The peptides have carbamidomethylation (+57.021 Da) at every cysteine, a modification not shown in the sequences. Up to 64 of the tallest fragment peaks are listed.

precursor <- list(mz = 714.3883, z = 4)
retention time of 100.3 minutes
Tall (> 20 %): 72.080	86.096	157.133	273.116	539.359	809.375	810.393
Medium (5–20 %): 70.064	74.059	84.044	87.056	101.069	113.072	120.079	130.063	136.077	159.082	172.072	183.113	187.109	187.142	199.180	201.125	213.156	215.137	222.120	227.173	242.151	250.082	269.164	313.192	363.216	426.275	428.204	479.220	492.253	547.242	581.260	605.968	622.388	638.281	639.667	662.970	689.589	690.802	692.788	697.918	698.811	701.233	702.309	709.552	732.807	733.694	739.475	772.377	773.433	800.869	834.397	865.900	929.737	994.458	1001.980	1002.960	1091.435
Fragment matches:
ion	m/z
y(1)^2+ +K	74.059
y(15)^2+	809.375
y(19)^2+	1001.980
b(3) +ALQ	313.192
b(4) +L	426.275
b(5) +L	539.359
b(7) +VT	739.475
y(4)-H2O^2+	222.120
y(8)-H2O^2+	479.220
y(15)-NH3^2+	800.869
a(2)	157.133
immonium V	72.080
immonium E-H2O	84.044
immonium L/I	86.096
immonium N	87.056
immonium Y	136.077
Best candidate: ALQLLVTLTGNLGEQGTGLDHYVGQEK (prob. 90%)
Modifications: none | Calculated monoisotopic mass: 2853.4872 Da | Precursor mass error: +12.9 ppm | From protein: Respiratory nitrate reductase subunit alpha (narG, I3R9M9) | Location: 503-529 | Neutral mass: 2853.524 Da

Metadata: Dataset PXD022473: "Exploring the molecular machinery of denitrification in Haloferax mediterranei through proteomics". The sample comes from Haloferax mediterranei ATCC 33500. The study characterises the membrane proteome of the haloarchaeon Haloferax mediterranei grown anaerobically with nitrate (denitrifying conditions). Membranes were solubilised with Triton X-100 into micelles, which were enriched for denitrification enzymes by two anion-exchange chromatography steps, and the crude extract and eluates were analysed by LC-MS/MS. Enzyme used for proteolysis: trypsin. Peptide fragmentation: CID.